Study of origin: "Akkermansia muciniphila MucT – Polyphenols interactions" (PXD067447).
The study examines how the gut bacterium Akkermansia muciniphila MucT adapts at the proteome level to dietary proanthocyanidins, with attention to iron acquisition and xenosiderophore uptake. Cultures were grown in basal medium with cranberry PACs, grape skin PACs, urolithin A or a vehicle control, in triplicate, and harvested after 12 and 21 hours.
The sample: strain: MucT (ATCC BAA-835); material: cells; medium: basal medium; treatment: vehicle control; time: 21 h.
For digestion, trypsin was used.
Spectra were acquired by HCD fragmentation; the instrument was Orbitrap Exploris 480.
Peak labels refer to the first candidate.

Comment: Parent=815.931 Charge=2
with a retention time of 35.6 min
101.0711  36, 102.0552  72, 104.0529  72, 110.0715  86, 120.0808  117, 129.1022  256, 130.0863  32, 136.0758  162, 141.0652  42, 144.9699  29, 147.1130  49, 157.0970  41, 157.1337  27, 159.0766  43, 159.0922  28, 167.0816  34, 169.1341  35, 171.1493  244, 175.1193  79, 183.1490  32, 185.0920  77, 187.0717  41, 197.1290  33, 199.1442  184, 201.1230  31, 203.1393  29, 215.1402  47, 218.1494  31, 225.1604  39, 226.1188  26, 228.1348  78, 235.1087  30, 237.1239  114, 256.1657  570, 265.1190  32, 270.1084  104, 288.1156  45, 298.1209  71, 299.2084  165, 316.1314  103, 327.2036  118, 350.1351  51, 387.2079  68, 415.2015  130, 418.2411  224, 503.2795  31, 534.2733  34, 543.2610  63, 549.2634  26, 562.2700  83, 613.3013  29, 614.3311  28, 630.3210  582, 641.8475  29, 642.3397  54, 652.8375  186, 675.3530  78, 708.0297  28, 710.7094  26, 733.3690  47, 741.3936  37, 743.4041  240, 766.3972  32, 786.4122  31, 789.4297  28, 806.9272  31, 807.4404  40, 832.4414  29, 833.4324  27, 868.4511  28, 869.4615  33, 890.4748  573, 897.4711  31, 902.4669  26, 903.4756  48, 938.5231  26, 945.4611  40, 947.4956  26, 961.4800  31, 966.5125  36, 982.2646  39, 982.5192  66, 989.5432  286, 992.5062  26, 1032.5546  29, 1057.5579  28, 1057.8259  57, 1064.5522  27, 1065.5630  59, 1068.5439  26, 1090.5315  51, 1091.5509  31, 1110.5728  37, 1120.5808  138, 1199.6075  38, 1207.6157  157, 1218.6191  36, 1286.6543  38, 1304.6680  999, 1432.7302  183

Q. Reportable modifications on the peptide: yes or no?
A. None to report.

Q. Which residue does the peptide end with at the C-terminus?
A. R (arginine).

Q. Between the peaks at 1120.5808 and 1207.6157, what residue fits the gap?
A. The residue matching the gap of 87.0349 is serine (S), residue mass 87.0320.

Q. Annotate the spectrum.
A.
- 175.1193: y1 +R
- 418.2411: y4 +GSV
- 630.3210: y6 +PD
- 743.4041: y7 +L
- 890.4748: y8 +F
- 989.5432: y9 +V
- 1120.5808: y10 +M
- 1207.6157: y11 +S
- 1304.6680: y12 +P
- 652.8375: y12++
- 1432.7302: y14 +GA
- 766.3972: y15++ +V
- 199.1442: b2 +VV
- 256.1657: b3 +G
- 327.2036: b4 +A
- 741.3936: b8
- 1286.6543: y12-H2O
- 171.1493: a2
- 299.2084: a4
- 806.9272: precursor-H2O++
- 129.1022: internal VG-CO
- 157.0970: internal VG
- 167.0816: internal PS-H2O
- 185.0920: internal PS
- 226.1188: internal GAP
- 228.1348: internal VGA
- 270.1084: internal PDG
- 298.1209: internal PSM-H2O
- 316.1314: internal PSM
- 415.2015: internal PSMV
- 562.2700: internal PSMVF
- 675.3530: internal PSMVFL
- 104.0529: imm. M
- 120.0808: imm. F

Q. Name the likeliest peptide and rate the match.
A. VVGAPSMVFLPDGSVR
Est. probability: 90%
Runners-up: none